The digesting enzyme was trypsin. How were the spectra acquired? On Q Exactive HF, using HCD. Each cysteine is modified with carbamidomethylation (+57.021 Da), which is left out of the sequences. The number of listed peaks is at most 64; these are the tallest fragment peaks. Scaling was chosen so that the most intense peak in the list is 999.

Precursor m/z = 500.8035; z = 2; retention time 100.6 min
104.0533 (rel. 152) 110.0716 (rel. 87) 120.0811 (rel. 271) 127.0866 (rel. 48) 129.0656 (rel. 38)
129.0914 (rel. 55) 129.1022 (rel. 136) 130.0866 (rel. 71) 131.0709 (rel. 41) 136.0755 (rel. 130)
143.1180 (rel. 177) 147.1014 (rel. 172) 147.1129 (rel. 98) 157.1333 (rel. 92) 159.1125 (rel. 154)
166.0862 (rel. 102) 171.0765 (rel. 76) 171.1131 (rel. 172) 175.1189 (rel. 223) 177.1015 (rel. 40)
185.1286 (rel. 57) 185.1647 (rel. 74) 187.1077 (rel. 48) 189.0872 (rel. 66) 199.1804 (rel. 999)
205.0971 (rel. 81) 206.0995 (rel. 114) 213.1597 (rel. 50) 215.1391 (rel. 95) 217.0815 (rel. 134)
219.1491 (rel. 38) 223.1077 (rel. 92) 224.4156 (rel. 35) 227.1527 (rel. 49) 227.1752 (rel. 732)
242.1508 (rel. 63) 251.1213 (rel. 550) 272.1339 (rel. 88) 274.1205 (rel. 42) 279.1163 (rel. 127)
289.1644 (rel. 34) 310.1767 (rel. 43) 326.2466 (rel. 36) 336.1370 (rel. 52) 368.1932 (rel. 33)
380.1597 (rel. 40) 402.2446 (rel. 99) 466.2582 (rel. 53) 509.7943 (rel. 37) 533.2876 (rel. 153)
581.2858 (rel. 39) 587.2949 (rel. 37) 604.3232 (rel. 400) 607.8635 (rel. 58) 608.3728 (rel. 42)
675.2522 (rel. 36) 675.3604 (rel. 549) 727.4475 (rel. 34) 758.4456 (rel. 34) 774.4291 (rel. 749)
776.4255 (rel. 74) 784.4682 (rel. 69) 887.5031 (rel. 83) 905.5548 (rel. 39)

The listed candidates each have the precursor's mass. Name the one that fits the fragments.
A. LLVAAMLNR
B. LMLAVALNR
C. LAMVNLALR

It's A: LLVAAMLNR.

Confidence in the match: very strong
Annotation:
  175.1189 y1
  289.1644 y2
  402.2446 y3
  533.2876 y4
  604.3232 y5
  675.3604 y6
  774.4291 y7
  227.1752 b2
  326.2466 b3
  272.1339 y2-NH3
  587.2949 y5-NH3
  199.1804 a2
  143.1180 int. VA-CO
  171.1131 int. VA
  185.1647 int. LV-CO
  213.1597 int. LV
  242.1508 int. VAA
  274.1205 int. AAM
  104.0533 Imm-M